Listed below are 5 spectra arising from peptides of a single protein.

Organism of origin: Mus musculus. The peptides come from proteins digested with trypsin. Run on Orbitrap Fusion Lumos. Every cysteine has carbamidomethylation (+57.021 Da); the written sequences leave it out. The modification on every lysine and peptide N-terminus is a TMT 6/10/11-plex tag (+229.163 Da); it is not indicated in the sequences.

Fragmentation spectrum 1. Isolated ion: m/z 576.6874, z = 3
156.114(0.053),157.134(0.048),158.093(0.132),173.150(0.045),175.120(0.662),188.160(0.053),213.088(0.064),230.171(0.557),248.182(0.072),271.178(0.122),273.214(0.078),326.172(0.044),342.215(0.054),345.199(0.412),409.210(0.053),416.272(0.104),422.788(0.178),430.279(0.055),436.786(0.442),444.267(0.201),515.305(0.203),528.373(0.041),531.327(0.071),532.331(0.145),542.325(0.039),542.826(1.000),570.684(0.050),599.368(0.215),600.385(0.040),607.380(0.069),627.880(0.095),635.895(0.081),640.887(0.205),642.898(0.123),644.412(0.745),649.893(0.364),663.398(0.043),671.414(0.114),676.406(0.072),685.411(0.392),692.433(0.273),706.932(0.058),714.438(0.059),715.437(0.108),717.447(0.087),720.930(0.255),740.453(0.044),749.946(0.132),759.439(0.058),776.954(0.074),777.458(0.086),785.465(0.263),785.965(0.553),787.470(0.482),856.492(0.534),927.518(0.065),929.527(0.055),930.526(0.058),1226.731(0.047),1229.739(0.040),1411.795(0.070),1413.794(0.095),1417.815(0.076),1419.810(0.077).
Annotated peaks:
542.826	b6^2
644.412	y6
175.120	y1
230.171	cleaved tag
856.492	y8
436.786	b4^2
345.199	b1
685.411	b9^2
649.893	b8^2
692.433	y11^2
720.930	b10^2
599.368	b7^2
640.887	b8-H2O^2
515.305	b3
444.267	b2
158.093	y1-NH3
642.898	y10^2
271.178	y2-NH3
416.272	a2
676.406	b9-H2O^2
531.327	y5
607.380	y9^2
213.088	internal PD
759.439	y7
430.279	y4
342.215	y3-NH3
570.684	precursor-H2O^3
326.172	internal PDL
528.373	internal VAK
Proposed sequence: DVAKPDLTAALR (very high)

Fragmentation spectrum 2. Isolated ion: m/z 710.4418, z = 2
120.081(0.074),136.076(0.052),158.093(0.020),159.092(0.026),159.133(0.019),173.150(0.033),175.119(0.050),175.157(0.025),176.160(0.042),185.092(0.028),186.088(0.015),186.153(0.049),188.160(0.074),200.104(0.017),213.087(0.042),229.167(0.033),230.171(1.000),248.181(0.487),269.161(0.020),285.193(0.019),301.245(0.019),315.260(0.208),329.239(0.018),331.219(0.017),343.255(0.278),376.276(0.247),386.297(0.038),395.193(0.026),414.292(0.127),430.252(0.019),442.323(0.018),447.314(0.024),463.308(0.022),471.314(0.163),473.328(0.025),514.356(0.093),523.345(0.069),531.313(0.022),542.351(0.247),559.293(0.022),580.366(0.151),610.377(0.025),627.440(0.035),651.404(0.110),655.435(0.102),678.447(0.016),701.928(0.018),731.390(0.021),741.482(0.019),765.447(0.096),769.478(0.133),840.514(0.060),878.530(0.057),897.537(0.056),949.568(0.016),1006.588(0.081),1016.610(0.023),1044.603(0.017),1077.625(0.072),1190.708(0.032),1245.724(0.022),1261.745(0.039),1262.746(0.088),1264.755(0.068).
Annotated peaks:
230.171	cleaved tag
343.255	b1
376.276	y1
542.351	b4
315.260	a1
471.314	b3
580.366	y3
769.478	b6
414.292	b2
651.404	y4
655.435	b5
765.447	y5
514.356	a4
1006.588	y8
120.081	immonium F
1077.625	y9
523.345	y2
840.514	b7
878.530	y6
897.537	b8
386.297	a2
627.440	a5
1016.610	a9
158.093	internal NA-CO
741.482	a6
701.928	precursor-NH3^2
1044.603	b9
200.104	internal AGA
949.568	y7
186.088	internal NA
Proposed sequence: LAGALNAGFK (very high)

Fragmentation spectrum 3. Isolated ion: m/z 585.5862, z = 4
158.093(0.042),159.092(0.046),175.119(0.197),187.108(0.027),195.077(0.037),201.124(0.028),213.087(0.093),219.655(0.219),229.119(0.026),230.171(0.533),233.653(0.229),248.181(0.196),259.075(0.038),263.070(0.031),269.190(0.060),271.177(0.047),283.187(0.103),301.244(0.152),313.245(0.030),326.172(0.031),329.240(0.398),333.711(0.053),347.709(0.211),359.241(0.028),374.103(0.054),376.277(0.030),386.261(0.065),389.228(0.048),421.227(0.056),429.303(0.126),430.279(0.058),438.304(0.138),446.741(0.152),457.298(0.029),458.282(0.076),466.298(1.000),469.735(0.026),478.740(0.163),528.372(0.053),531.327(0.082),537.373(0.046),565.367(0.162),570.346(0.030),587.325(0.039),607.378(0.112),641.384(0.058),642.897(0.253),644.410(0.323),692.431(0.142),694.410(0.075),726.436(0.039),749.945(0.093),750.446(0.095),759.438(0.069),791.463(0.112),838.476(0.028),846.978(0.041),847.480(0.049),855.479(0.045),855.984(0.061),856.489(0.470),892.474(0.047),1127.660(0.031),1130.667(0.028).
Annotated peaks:
466.298	b2
230.171	cleaved tag
856.489	y8
329.240	b1
644.410	y6
642.897	y10^2
233.653	b2^2
347.709	b4^2
175.119	y1
478.740	b6^2
565.367	b3
301.244	a1
692.431	y11^2
438.304	a2
429.303	internal AK
607.378	y9^2
283.187	b3^2
750.446	y12^2 13C
749.945	y12^2
213.087	internal PD
531.327	y5
694.410	b4
759.438	y7
430.279	y4
641.384	internal AKPD
421.227	b5^2
528.372	internal VAK
892.474	b6-CH4SO
271.177	y2-NH3
537.373	a3
158.093	y1-NH3
326.172	internal PDL
263.070	internal M[+15.9949]D
570.346	internal KPD
359.241	y3
838.476	y8-H2O
201.124	internal VE-CO
229.119	internal VE
469.735	b6-H2O^2
Proposed sequence: VHVEM[+15.9949]DVAKPDLTAALR (very high)

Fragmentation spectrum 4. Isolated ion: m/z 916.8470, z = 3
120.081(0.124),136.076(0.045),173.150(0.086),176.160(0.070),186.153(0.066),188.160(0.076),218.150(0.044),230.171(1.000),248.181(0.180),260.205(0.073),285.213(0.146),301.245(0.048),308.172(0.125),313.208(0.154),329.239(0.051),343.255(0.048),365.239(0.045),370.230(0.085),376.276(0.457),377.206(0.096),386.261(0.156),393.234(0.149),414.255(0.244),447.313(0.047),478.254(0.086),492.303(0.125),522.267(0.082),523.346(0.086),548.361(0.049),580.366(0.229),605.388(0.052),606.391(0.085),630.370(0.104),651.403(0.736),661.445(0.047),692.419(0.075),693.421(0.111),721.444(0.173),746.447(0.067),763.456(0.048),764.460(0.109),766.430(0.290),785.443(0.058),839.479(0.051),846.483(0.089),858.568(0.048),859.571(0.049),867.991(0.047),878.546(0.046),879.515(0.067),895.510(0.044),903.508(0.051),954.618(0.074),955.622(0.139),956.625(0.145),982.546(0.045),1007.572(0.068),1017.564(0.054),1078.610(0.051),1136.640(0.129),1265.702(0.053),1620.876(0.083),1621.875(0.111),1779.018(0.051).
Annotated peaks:
230.171	cleaved tag
651.403	y4
376.276	y1
766.430	y5
414.255	b2-CH4SO
580.366	y3
721.444	b5-CH4SO
120.081	immonium F
1621.875	y14-H2O
377.206	b1
478.254	b2
523.346	y2
1007.572	y8
879.515	y6
785.443	b5
1078.610	y9
982.546	y17^2
895.510	precursor-CH4SO^3
Proposed sequence: M[+15.9949]TPPLPARVDFSLAGALN[+0.9840]AGFK (very high)

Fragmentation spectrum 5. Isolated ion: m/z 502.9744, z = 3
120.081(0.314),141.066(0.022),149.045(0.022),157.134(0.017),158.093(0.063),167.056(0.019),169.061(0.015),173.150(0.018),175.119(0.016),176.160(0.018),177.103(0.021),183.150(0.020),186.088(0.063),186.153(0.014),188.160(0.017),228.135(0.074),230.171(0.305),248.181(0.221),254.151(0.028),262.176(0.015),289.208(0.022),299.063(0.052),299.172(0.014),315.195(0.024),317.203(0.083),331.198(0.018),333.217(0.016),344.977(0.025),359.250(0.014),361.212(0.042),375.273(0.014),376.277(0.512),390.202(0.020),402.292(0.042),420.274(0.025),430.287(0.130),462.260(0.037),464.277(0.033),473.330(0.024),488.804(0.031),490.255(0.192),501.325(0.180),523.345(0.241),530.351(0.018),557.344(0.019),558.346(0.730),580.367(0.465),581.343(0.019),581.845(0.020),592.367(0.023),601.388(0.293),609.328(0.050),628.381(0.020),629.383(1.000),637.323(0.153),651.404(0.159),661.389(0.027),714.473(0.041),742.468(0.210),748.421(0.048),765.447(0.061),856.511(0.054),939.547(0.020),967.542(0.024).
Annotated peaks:
629.383	b5
558.346	b4
376.277	y1
580.367	y3
120.081	immonium F
230.171	cleaved tag
601.388	a5
523.345	y2
742.468	b6
501.325	b3
651.404	y4
430.287	b2
317.203	b1
228.135	internal LN
158.093	internal NA-CO
186.088	internal NA
765.447	y5
856.511	b7
748.421	y5-NH3
402.292	a2
714.473	a6
967.542	b9-NH3
473.330	a3
289.208	a1
530.351	a4
262.176	y2^2
299.172	internal ALN
359.250	y1-NH3
Proposed sequence: SLAGALNAGFK (very high)

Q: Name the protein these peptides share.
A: Glial fibrillary acidic protein (Gfap, P03995).

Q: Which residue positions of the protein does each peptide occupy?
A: MTPPLPARVDFSLAGALNAGFK (39-60), SLAGALNAGFK (50-60), LAGALNAGFK (51-60), VHVEMDVAKPDLTAALR (217-233), DVAKPDLTAALR (222-233).

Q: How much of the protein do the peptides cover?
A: 9%, that is 39 of 430 residues.